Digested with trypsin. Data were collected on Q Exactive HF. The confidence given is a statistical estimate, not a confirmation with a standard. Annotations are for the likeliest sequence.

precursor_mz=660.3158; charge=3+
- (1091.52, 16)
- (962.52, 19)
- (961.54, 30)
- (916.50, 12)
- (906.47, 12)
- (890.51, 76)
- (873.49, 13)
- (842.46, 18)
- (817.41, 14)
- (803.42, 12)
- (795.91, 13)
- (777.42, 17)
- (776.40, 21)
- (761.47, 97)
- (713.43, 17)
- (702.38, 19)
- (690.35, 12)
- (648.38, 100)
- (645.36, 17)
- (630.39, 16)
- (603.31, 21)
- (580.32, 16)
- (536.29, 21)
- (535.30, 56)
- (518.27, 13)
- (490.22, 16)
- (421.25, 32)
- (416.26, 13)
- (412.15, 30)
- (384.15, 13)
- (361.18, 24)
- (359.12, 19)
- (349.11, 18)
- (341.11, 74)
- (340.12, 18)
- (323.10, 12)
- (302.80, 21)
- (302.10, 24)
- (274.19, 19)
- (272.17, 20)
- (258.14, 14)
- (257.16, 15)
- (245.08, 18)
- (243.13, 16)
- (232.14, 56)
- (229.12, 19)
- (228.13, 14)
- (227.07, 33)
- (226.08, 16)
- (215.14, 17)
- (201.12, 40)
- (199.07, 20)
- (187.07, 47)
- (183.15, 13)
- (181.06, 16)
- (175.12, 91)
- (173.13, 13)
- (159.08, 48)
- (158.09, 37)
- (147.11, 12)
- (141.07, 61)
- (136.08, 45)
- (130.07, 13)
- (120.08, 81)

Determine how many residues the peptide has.
17 residues long.

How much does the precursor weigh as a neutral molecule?
1977.926 Da, calculated as (m/z − 1.00728) × 3.

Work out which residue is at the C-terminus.
Arginine, symbol R.

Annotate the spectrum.
- 120.08: immonium F
- 158.09: y1-NH3
- 159.08: a2
- 175.12: y1
- 187.07: b2
- 232.14: y2
- 361.18: y3
- 490.22: y4
- 603.31: y5
- 702.38: y6
- 795.91: y13(2+)
- 817.41: y7

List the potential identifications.
ADSDFLLERDDVIEEGR
How sure: 99%
Alternative assignments: none
Probably mixed in: ENNAEIINFVR (2+), giving y2 274.19, y3 421.25, y4 535.30, y5 648.38, y6 761.47, y7 890.51, y8 961.54